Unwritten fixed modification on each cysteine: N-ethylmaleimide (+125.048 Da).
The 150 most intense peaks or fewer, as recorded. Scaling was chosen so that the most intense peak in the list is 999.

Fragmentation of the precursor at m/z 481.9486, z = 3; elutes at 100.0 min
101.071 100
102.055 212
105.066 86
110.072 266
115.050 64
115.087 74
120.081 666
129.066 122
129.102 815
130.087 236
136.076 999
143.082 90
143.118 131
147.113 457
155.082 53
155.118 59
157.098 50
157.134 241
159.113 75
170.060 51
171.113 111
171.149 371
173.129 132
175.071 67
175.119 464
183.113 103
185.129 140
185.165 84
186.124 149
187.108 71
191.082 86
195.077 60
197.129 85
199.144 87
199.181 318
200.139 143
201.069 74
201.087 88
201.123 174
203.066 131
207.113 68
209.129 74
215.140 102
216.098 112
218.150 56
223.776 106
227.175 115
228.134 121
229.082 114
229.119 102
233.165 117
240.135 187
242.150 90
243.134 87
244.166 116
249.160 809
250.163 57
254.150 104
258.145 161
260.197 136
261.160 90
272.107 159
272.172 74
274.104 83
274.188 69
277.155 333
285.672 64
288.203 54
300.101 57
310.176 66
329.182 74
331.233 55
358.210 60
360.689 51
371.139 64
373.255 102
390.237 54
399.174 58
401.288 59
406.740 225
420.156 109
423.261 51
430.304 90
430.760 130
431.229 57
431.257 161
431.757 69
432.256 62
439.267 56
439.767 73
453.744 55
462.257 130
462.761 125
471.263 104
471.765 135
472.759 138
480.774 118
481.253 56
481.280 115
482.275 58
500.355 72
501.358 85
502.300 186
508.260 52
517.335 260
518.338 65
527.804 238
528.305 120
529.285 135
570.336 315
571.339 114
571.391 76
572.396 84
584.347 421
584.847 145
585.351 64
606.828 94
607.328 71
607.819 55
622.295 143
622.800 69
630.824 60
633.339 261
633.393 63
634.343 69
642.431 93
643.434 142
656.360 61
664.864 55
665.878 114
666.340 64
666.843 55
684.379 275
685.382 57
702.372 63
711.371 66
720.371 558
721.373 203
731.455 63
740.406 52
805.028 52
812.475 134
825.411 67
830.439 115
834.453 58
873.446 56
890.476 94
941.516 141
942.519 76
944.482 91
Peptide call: LYIIEKNPNAIR, probability 0.99
Elemental formula: C66H110N18O18; Monoisotopic mass: 1442.8245 Da; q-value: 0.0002; Precursor neutral mass: 1442.824 Da; Residues the ladder does not order: P8-A10
Annotated peaks: 136.076 is Y immonium | 249.160 is a2 | 175.119 is y1 | 584.347 is y10(2+) | 277.155 is b2 | 570.336 is y5 | 684.379 is y6 | 527.804 is y9(2+) | 406.740 is y7(2+) | 102.055 is E immonium | 584.847 is y10(2+) 13C | 941.516 is y8 | 812.475 is y7 | 462.257 is y8-H2O(2+) | 462.761 is y8-H2O(2+) 13C | 528.305 is y9(2+) 13C | 571.339 is y5 13C | 665.878 is y11(2+) | 471.263 is y8(2+) | 942.519 is y8 13C | 285.672 is y5(2+) | 585.351 is y10(2+) 13C2 | 685.382 is y6 13C | 250.163 is a2 13C | 288.203 is y2 | 390.237 is b3

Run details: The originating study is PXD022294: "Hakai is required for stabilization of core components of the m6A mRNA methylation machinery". Sample: Drosophila melanogaster. Recorded for this sample: strain: S2R+; material: cells; genotype: control knockdown (lacZ dsRNA). Enzyme used for proteolysis: trypsin. Mass spectrometer Q Exactive Plus, fragmentation HCD.